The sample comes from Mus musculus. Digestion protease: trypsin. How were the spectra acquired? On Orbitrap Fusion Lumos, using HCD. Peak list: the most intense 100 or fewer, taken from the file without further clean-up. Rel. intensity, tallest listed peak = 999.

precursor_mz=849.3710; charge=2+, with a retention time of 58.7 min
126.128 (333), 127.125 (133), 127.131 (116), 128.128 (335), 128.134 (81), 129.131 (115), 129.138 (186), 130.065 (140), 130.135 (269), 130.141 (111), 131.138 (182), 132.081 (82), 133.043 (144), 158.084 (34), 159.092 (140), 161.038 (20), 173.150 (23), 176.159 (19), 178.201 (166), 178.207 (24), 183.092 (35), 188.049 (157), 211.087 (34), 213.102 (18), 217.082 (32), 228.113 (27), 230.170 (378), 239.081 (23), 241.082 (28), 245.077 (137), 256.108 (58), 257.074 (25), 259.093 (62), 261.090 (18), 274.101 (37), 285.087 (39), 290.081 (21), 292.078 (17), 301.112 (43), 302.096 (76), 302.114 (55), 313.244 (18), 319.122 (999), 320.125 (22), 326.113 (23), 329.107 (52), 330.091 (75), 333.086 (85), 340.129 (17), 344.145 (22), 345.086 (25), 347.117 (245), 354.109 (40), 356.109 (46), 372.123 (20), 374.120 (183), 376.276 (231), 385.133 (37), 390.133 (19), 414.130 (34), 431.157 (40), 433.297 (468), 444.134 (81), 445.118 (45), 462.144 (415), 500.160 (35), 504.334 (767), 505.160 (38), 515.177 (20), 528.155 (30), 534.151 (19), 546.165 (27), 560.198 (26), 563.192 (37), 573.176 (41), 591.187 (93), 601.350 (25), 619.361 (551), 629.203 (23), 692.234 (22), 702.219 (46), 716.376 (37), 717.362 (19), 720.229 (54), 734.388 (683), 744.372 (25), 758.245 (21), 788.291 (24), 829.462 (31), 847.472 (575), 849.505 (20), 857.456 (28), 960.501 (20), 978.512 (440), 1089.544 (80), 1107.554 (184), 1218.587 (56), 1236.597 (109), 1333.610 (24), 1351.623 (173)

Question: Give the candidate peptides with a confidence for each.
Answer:
#1 C(+57.02)WDEEMLDDAGK(+229.16)	0.99

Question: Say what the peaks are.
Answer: 319.122 is a(2) | 504.334 is y(3) | 734.388 is y(5) | 847.472 is y(6) | 619.361 is y(4) | 433.297 is y(2) | 978.512 is y(7) | 462.144 is b(3) | 230.170 is cleaved tag | 128.128 is reporter | 126.128 is reporter | 130.135 is reporter | 347.117 is b(2) | 376.276 is y(1) | 129.138 is reporter | 1107.554 is y(8) | 374.120 is int. DEE | 131.138 is reporter | 1351.623 is y(10) | 133.043 is a(1) | 159.092 is imm W | 245.077 is int. DE | 127.125 is reporter | 127.131 is reporter | 129.131 is reporter | 130.141 is reporter | 1236.597 is y(9) | 591.187 is b(4) | 128.134 is reporter | 444.134 is b(3)-18 | 1089.544 is y(8)-18 | 302.096 is int. DDA | 259.093 is int. EE | 1218.587 is y(9)-18 | 302.114 is int. WD | 720.229 is b(5) | 329.107 is b(2)-18 | 702.219 is b(5)-18 | 356.109 is int. DEE-18 | 573.176 is b(4)-18 | 431.157 is int. WDE | 505.160 is int. DEEM | 563.192 is a(4) | 716.376 is y(5)-18 | 217.082 is int. DE-28 | 829.462 is y(6)-18 | 241.082 is int. EE-18 | 560.198 is int. WDEE | 601.350 is y(4)-18 | 1333.610 is y(10)-18 | 344.145 is int. LDD | 692.234 is a(5) | 320.125 is a(2) M+1 | 960.501 is y(7)-18 | 372.123 is int. EEM-18 | 390.133 is int. EEM | 717.362 is y(5)-17 | 261.090 is int. EM

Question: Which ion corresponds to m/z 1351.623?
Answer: The peak at m/z 1351.623 is y(10): the last 10 residues (DEEMLDDAGK), charge 1+.

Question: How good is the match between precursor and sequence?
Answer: The deviation from the calculated m/z of 849.3711 is -0.1 ppm.